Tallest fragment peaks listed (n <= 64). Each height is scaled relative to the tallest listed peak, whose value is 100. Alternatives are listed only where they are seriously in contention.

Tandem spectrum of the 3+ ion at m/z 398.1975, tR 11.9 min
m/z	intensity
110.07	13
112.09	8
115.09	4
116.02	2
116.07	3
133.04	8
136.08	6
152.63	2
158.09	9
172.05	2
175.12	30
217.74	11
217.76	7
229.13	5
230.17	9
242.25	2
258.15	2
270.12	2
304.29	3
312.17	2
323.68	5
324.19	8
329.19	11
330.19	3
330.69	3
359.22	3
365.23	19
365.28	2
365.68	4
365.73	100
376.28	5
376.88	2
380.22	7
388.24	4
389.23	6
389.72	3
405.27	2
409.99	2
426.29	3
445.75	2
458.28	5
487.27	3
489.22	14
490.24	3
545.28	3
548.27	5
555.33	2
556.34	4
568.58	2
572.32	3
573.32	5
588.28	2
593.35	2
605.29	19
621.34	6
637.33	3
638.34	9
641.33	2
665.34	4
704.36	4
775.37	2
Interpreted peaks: [(175.12, "y(1) +R"), (329.19, "y(3) +PG"), (489.22, "y(4) +C[Carbamidomethyl]"), (388.24, "b(2) +[TMT6plex]-SA"), (548.27, "b(3) +C[Carbamidomethyl]"), (605.29, "b(4) +G"), (704.36, "b(5) +V"), (158.09, "y(1)-NH3"), (312.17, "y(3)-NH3"), (112.09, "R-NH3 immonium"), (133.04, "C(cam) immonium"), (230.17, "intact tag")]
Best match: [TMT6plex]-SAC[Carbamidomethyl]GVC[Carbamidomethyl]PGR
How sure: confident, 99%
Molecular formula: C44[13C]4H82N15[15N]O15S2; Calculated mass: 1191.5692 Da; Precursor mass error: +1.3 ppm; Cleavages seen: 6 of 8; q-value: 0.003; Measured neutral mass: 1191.571 Da; Order not fixed by the main ion series: S1-A2, P7-G8

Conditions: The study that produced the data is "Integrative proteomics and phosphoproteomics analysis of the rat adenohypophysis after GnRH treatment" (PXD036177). The sample derives from Rattus norvegicus. Conditions of this sample: material: adenohypophysis; multiplexed conditions: negative control and GnRH (gonadorelin) treated. The enzyme used for digestion was trypsin. Acquisition: HCD on Q Exactive HF.